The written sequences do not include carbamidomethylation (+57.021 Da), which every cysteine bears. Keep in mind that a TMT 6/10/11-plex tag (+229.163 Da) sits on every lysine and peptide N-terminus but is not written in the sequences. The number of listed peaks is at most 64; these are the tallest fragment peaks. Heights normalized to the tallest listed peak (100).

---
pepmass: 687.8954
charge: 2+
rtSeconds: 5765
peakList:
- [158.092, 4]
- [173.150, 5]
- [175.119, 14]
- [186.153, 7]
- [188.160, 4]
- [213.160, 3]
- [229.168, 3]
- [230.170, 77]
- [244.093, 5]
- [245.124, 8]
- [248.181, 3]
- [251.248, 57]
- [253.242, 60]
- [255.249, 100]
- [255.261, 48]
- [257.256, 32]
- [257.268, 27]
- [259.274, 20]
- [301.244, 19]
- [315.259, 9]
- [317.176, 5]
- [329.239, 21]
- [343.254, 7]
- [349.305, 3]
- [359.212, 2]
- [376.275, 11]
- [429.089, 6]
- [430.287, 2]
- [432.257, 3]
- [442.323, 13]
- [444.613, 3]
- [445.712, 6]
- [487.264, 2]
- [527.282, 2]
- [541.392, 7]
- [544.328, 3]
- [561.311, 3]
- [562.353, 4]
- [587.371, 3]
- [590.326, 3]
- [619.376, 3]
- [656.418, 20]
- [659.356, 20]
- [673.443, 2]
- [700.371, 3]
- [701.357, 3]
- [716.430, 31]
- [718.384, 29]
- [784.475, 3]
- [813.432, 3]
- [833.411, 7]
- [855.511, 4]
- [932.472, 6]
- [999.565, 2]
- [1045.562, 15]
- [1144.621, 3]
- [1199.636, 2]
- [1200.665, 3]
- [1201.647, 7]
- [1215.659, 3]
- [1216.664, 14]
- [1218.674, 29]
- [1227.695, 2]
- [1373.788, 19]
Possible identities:
1. LSNDPGWK (confidence 90%)
PTMs: only the fixed ones | Elemental formula: C57[13C]8H101N13[15N]2O17 | Mass error: +3.9 ppm | Share of listed intensity explained: 20% | Bonds covered: 7 of 7 | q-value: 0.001 | Observed mass: 1373.776 Da
Marked peaks: 230.170 tag ion, 315.259 a1, 343.254 b1, 376.275 y1, 430.287 b2, 544.328 b3, 562.353 y2, 619.376 y3, 659.356 b4, 716.430 y4, 813.432 b6

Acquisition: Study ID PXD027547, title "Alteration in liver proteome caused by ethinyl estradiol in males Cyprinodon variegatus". Sample from Cyprinodon variegatus. The sample: run type: fraction series; material: liver; sex: male; TMT mix: 5 ethinyl estradiol 100 ng/L pools and 5 solvent control (DMSO) pools; time: 7 days exposure. The proteins were cleaved with trypsin. Acquisition was done on LTQ Orbitrap Elite.